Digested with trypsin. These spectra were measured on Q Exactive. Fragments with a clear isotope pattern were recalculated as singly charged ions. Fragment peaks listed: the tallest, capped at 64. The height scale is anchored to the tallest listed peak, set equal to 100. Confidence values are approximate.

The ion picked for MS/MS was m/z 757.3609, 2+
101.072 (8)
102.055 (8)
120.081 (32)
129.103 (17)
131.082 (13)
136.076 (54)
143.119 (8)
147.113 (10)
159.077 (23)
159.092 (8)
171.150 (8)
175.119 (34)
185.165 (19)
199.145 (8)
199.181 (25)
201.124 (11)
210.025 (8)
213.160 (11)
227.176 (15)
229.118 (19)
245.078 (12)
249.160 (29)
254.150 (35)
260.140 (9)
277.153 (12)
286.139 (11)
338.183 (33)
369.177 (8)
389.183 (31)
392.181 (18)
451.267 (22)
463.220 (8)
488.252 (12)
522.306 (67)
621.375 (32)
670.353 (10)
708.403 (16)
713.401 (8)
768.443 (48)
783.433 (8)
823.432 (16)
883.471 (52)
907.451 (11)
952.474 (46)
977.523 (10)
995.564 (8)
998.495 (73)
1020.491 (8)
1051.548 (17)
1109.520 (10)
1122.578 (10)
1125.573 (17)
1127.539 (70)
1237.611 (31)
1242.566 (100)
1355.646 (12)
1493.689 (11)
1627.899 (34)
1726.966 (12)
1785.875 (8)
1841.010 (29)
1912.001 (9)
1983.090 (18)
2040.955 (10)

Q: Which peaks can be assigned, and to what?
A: 1242.566 (y10) | 998.495 (y8) | 1127.539 (y9) | 522.306 (y4) | 136.076 (immonium Y) | 883.471 (y7) | 768.443 (y6) | 254.150 (b3-H2O) | 175.119 (y1) | 338.183 (y2) | 621.375 (y5) | 120.081 (immonium F) | 249.160 (int. LY-CO) | 159.077 (b2) | 451.267 (y3) | 229.118 (int. LD) | 131.082 (a2) | 1355.646 (y11) | 277.153 (int. LY) | 245.078 (int. DE) | 201.124 (int. LD-CO) | 1109.520 (y9-H2O) | 102.055 (immonium E) | 369.177 (b4-H2O)

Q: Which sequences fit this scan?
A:
  GTLDEDDFVALYR (0.99)

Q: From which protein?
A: Acireductone dioxygenase (Fe(2+)-requiring) (Tb04.5D20.430, Q57UT9), residues 225 to 237.